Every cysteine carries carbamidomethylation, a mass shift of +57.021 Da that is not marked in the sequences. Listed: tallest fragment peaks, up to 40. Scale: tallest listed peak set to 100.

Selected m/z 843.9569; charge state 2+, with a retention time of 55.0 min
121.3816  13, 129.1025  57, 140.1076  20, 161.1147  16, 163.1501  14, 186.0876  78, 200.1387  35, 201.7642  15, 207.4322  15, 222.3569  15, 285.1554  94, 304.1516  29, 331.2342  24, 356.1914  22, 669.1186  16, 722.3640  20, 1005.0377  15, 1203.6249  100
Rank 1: ANVAKPGLVDDFEK[Propionyl]K (uncertain, 40%)
Fragment matches: 1203.6249 y(10); 285.1554 b(3); 186.0876 b(2); 129.1025 y(1)-H2O; 200.1387 int(AK); 331.2342 y(2); 356.1914 b(4); 722.3640 y(5)

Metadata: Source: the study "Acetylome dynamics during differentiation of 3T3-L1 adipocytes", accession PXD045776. The sample is from Mus musculus. Recorded for this sample: strain: 3T3-L1; material: differentiating adipocyte cells; extract: acetyl-lysine peptide immunoaffinity enrichment. Peptides were produced with trypsin as the protease. Spectra from Q Exactive HF.